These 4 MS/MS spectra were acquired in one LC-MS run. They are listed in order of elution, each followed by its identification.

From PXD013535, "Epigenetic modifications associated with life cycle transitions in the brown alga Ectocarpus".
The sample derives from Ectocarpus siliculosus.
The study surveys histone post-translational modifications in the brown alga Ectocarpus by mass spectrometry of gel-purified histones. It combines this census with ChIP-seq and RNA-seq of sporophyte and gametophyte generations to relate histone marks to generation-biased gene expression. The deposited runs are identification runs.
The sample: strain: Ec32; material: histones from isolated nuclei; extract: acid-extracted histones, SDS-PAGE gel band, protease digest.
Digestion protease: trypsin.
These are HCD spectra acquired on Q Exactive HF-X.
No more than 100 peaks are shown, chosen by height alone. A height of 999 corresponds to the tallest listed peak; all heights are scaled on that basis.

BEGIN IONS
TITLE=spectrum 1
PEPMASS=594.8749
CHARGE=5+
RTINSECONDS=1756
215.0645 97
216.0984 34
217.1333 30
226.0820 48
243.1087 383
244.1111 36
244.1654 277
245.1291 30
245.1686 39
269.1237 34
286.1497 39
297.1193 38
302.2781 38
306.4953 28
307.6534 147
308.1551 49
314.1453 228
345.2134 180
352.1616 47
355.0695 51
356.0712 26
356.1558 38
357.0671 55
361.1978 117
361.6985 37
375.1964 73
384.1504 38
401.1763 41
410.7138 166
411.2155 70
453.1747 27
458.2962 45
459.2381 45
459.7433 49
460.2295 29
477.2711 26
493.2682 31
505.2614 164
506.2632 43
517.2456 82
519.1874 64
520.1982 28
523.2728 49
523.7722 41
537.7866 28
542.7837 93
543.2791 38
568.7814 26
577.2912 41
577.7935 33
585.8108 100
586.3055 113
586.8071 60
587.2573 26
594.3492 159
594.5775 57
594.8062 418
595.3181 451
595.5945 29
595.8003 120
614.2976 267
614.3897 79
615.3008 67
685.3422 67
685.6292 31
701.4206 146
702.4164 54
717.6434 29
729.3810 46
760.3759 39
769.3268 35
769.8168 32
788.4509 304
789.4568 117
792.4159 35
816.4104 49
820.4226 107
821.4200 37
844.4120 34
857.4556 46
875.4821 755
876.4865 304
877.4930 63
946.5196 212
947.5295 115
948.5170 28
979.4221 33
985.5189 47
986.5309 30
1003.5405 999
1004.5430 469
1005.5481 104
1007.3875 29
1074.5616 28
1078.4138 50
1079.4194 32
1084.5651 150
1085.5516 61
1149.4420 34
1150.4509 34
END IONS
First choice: GGRPHPFAPPPPPAHM(ox)EDDHEAPGGGGGGR
Reliability: 90%
Peak annotations: 306.4953 (b_9(3+)), 307.6534 (y_8(2+)), 308.1551 (y_8(2+) iso1), 356.1558 (y_12(3+)), 375.1964 (b_7(2+)), 410.7138 (b_8(2+)), 411.2155 (b_8(2+) iso1), 459.2381 (b_9(2+)), 459.7433 (b_9(2+) iso1), 460.2295 (y_6), 505.2614 (b_5), 506.2632 (b_5 iso1), 517.2456 (y_7), 614.2976 (y_8), 615.3008 (y_8 iso1), 685.3422 (y_9), 717.6434 (y_22(3+)), 820.4226 (b_8), 821.4200 (b_8 iso1)
Likely interfering peptide: NAGASSSGVLTPK (2+, m/z 594.81): 243.1087 (b_3), 244.1654 (y_2), 314.1453 (b_4), 345.2134 (y_3), 401.1763 (b_5), 458.2962 (y_4), 614.3897 (y_6), 701.4206 (y_7), 788.4509 (y_8), 844.4120 (b_10), 875.4821 (y_9), 946.5196 (y_10), 1003.5405 (y_11)

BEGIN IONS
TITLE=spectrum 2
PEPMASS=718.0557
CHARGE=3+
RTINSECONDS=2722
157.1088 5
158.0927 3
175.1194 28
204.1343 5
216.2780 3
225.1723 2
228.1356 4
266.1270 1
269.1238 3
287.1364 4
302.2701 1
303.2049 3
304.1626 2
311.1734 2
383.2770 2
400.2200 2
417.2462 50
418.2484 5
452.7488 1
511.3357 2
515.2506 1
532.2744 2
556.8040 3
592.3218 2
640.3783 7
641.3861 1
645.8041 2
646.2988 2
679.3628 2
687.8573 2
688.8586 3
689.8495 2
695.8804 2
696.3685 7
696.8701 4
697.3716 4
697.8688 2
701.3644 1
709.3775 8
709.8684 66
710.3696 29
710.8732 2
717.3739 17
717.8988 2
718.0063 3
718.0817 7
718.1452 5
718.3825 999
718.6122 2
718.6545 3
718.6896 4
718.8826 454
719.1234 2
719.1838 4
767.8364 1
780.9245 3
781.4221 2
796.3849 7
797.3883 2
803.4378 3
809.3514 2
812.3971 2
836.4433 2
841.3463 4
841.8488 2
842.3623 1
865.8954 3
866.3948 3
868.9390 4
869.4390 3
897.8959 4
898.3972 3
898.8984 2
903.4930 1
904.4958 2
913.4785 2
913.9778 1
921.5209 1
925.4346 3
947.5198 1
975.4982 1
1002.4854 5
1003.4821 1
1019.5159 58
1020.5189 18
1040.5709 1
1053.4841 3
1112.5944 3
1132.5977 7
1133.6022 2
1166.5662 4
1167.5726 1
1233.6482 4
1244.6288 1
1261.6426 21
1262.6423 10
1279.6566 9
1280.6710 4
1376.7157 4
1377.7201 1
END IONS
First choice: VQVHQPTLHPNQDELIVGK
Reliability: 90%
Peak annotations: 204.1343 (y_2), 228.1356 (b_2), 303.2049 (y_3), 556.8040 (y_10(2+)), 592.3218 (b_5), 780.9245 (y_14(2+)), 781.4221 (y_14(2+) iso1), 812.3971 (b_14(2+)), 836.4433 (y_15-17(2+)), 868.9390 (b_15(2+)), 869.4390 (b_15(2+) iso1), 903.4930 (b_8), 904.4958 (y_16-18(2+)), 913.4785 (y_16(2+)), 913.9778 (y_16(2+) iso1), 1040.5709 (b_9), 1112.5944 (y_10), 1233.6482 (b_11-18)
Likely interfering peptide: RLLQEYTDIER (2+, m/z 718.38): 175.1194 (y_1), 304.1626 (y_2), 383.2770 (b_3), 417.2462 (y_3), 511.3357 (b_4), 532.2744 (y_4), 640.3783 (b_5), 796.3849 (y_6), 803.4378 (b_6), 925.4346 (y_7), 1019.5159 (b_8), 1053.4841 (y_8), 1132.5977 (b_9), 1166.5662 (y_9), 1261.6426 (b_10), 1279.6566 (y_10)

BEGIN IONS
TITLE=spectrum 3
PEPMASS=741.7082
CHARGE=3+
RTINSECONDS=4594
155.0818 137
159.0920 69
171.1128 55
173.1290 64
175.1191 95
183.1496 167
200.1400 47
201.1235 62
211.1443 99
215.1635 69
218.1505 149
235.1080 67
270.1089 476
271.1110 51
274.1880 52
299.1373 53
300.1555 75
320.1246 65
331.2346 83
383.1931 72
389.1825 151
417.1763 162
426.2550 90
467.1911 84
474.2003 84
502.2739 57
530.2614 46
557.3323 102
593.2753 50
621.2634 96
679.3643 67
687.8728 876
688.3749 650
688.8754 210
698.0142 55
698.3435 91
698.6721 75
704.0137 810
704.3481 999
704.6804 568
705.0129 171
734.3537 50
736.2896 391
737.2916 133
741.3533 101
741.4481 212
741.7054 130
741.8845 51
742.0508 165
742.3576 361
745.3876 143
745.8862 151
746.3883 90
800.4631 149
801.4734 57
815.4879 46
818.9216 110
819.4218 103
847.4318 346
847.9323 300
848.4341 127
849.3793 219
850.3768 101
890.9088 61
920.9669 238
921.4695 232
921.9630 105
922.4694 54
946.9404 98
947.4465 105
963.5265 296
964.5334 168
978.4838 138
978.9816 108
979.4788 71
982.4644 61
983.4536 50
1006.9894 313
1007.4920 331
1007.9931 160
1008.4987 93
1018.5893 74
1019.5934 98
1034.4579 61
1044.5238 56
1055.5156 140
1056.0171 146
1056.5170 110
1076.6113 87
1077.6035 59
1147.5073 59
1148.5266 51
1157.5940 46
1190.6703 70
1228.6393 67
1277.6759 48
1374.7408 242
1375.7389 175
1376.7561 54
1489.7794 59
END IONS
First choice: IPGDFGFDPSNLYSRPELAK
Reliability: 99%
Peak annotations: 155.0818 (internal PG), 183.1496 (a_2), 200.1400 (y_2-18), 201.1235 (y_2-17), 211.1443 (b_2), 218.1505 (y_2), 270.1089 (internal PGD), 271.1110 (internal PGD iso1), 299.1373 (internal PSN), 320.1246 (internal GDF), 331.2346 (y_3), 383.1931 (b_4), 417.1763 (internal PGDF), 467.1911 (internal DFGF), 474.2003 (internal PGDFG), 530.2614 (b_5), 557.3323 (y_5), 621.2634 (internal PGDFGF), 679.3643 (y_12-17(2+)), 687.8728 (y_12(2+)), 688.3749 (y_12(2+) iso1), 688.8754 (y_12(2+) iso2), 704.0137 (y_19(3+)), 704.3481 (y_19(3+) iso1), 704.6804 (y_19(3+) iso2), 705.0129 (y_19(3+) iso3), 734.3537 (b_7), 741.7054 (parent(3+)), 745.3876 (y_13(2+)), 745.8862 (y_13(2+) iso1), 746.3883 (y_13(2+) iso2), 800.4631 (y_7), 801.4734 (y_7 iso1), 818.9216 (y_14(2+)), 819.4218 (y_14(2+) iso1), 847.4318 (y_15(2+)), 847.9323 (y_15(2+) iso1), 848.4341 (y_15(2+) iso2), 849.3793 (b_8), 850.3768 (b_8 iso1), 920.9669 (y_16(2+)), 921.4695 (y_16(2+) iso1), 921.9630 (y_16(2+) iso2), 922.4694 (y_16(2+) iso3), 946.9404 (b_17(2+)), 947.4465 (b_17(2+) iso1), 963.5265 (y_8), 964.5334 (y_8 iso1), 978.4838 (y_17(2+)), 978.9816 (y_17(2+) iso1), 979.4788 (y_17(2+) iso2), 1006.9894 (y_18(2+)), 1007.4920 (y_18(2+) iso1), 1007.9931 (y_18(2+) iso2), 1008.4987 (y_18(2+) iso3), 1055.5156 (y_19(2+)), 1056.0171 (y_19(2+) iso1), 1056.5170 (y_19(2+) iso2), 1076.6113 (y_9), 1147.5073 (b_11), 1277.6759 (y_11), 1374.7408 (y_12), 1375.7389 (y_12 iso1), 1489.7794 (y_13)

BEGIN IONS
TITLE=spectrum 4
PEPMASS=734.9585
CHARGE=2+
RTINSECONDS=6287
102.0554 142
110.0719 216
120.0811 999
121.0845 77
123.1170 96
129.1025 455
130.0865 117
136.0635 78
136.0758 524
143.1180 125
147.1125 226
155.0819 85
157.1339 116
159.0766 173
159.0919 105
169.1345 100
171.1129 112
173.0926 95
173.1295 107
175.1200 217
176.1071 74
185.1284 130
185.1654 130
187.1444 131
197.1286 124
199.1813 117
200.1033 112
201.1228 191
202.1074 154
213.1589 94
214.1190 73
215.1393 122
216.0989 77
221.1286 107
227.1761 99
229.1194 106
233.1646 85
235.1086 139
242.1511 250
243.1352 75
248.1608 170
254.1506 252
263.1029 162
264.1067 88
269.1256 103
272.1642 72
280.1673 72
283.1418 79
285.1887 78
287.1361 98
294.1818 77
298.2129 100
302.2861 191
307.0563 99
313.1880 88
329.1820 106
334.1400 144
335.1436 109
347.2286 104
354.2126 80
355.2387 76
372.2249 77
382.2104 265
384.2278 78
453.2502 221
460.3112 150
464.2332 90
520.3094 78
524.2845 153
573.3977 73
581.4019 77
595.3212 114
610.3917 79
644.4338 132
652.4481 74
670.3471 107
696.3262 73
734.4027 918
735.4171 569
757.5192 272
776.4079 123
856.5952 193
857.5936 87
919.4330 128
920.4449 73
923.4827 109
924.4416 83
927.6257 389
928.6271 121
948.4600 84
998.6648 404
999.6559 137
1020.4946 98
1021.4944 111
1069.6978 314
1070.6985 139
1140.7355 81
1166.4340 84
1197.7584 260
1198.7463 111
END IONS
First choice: GTLGAAAAVLALLVTK
Reliability: 99%
Peak annotations: 129.1025 (y_1-18), 130.0865 (y_1-17), 147.1125 (y_1), 159.0766 (b_2), 200.1033 (internal GAA), 214.1190 (internal AAA), 242.1511 (internal LGA), 248.1608 (y_2), 254.1506 (b_3-18), 272.1642 (b_3), 298.2129 (internal LAL), 313.1880 (internal LGAA), 329.1820 (b_4), 347.2286 (y_3), 382.2104 (b_5-18), 453.2502 (b_6-18), 460.3112 (y_4), 524.2845 (b_7-18), 573.3977 (y_5), 595.3212 (b_8-18), 644.4338 (y_6), 757.5192 (y_7), 856.5952 (y_8), 857.5936 (y_8 iso1), 927.6257 (y_9), 928.6271 (y_9 iso1), 998.6648 (y_10), 1069.6978 (y_11), 1070.6985 (y_11 iso1), 1140.7355 (y_12), 1197.7584 (y_13)